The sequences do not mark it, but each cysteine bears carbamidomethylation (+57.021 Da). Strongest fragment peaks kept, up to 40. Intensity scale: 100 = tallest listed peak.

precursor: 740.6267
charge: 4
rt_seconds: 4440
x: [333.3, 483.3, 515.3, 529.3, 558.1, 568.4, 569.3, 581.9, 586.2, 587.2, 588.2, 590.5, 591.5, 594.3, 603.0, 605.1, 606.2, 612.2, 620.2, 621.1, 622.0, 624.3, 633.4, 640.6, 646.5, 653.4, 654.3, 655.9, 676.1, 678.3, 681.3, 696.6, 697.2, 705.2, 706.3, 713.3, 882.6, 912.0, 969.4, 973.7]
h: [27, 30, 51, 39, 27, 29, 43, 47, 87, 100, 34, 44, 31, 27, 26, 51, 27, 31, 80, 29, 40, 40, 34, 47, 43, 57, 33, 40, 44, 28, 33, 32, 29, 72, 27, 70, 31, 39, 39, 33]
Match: EVASQANDQAGDGTTTATVLAQAIISEGLK
How sure: tentative, 60%
Also possible: something else, tentative, 40%
Peak identities: 586.2 [b6], 515.3 [b5], 646.5 [y6], 973.7 [y20++], 568.4 [b6-H2O]

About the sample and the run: Cleaved with trypsin. The data come from LTQ Orbitrap XL ETD. Low-resolution MS/MS; allow 0.5 m/z on fragment masses.